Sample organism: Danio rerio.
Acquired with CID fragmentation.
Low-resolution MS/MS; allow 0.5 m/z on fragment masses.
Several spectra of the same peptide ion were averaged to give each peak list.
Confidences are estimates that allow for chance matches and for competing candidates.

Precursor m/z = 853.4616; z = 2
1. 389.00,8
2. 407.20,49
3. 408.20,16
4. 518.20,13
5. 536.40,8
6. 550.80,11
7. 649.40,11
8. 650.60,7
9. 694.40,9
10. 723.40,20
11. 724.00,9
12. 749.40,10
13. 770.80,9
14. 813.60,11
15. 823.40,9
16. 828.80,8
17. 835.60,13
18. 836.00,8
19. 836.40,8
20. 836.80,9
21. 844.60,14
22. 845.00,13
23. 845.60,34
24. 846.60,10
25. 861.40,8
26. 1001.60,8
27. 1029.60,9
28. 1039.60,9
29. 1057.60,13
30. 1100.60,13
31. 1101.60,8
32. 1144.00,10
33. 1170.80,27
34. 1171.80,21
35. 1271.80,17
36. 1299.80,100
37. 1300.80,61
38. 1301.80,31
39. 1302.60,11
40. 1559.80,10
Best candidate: FLSEEVRPVLEPYK
ID confidence: 0.99
Modified residues: none; Molecular formula: C80H124N18O23; Share of listed intensity explained: 70%; Bonds covered: 8 of 13
Interpreted peaks: 407.20 y3 | 408.20 y3+i | 518.20 y4-H2O | 536.40 y4 | 550.80 y9²⁺ | 649.40 y5 | 723.40 y12²⁺ | 844.60 precursor-H2O²⁺ | 845.60 y7 | 846.60 y7+i | 861.40 b7 | 1001.60 y8 | 1029.60 a9 | 1039.60 b9-H2O | 1057.60 b9 | 1100.60 y9 | 1101.60 y9+i | 1170.80 b10 | 1171.80 b10+i | 1299.80 b11 | 1300.80 b11+i | 1559.80 b13